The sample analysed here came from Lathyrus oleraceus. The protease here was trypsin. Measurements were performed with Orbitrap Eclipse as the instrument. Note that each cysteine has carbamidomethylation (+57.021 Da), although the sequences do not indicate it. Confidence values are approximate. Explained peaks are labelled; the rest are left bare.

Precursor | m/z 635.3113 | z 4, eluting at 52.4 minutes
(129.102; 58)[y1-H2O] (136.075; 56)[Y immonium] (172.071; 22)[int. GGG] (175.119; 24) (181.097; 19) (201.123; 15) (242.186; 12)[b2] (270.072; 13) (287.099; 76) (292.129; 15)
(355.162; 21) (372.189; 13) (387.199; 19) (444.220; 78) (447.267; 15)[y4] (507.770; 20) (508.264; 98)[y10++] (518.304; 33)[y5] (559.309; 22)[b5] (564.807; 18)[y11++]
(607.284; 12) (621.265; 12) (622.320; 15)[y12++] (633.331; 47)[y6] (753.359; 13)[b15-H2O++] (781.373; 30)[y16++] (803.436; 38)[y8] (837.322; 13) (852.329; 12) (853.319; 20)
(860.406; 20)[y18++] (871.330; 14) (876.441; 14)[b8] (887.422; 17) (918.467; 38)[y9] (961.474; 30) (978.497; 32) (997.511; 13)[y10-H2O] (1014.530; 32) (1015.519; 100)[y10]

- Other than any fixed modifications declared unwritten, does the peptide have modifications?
  Yes, modified as follows: oxidation on M13 and deamidation on N17.

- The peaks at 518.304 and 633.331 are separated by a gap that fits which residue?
  That is a gap of 115.027, so it matches aspartate (D) (residue mass 115.027).

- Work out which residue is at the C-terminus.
  Lysine, written K.

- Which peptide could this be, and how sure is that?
  IKTDTPYGTGGGM[Oxidation]DLPN[Deamidated]GLDASGRK
Est. probability: 99%
Also possible: none found

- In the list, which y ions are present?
  y4, y5, y6, y8, y9, y10, y11, y12, y16 and y18.

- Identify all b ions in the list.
  b2, b5 and b8.

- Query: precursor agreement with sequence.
  Error in ppm: +3.7 (calculated m/z 635.3090).